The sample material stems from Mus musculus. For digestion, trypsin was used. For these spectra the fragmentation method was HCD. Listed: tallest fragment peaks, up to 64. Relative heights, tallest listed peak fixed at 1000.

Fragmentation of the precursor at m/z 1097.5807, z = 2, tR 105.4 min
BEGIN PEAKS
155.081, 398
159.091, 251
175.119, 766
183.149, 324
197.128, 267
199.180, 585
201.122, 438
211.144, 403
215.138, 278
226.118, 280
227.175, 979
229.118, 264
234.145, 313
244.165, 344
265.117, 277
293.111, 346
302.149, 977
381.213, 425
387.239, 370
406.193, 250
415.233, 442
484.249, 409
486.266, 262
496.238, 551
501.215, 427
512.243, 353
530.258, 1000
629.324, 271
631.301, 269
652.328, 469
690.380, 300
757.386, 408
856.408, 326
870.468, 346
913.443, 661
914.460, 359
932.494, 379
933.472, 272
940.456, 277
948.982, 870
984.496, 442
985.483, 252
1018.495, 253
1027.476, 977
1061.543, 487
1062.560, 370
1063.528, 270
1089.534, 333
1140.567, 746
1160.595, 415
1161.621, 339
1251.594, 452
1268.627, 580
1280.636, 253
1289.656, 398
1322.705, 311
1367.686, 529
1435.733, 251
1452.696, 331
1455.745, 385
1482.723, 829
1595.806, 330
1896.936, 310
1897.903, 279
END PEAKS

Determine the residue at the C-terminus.
K = lysine.

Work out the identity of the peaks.
234.145: y2 +SK, 381.213: y3 +F, 496.238: y4 +D, 652.328: y6 +GV, 913.443: y9 +GGF, 1027.476: y10 +N, 1140.567: y11 +I, 1268.627: y12 +Q, 1367.686: y13 +V, 1482.723: y14 +D, 1595.806: y15 +I, 1896.936: y18 +PGF, 948.982: y18^2, 984.496: y19^2 +A, 227.175: b2 +IL, 1251.594: y12-NH3, 940.456: y18-NH3^2, 199.180: a2, 226.118: internal APG, 302.149: internal PGF, 415.233: internal PGFI, 530.258: internal PGFID, 629.324: internal PGFIDV

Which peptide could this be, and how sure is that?
ILAPGFIDVQINGGFGVDFSK
Reliability: 0.99

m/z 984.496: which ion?
m/z 984.496 is identified as y19^2, representing the last 19 residues (APGFIDVQINGGFGVDFSK), charge 2+.

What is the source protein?
N-acetylglucosamine-6-phosphate deacetylase (Amdhd2, Q8JZV7), residues 62 to 82.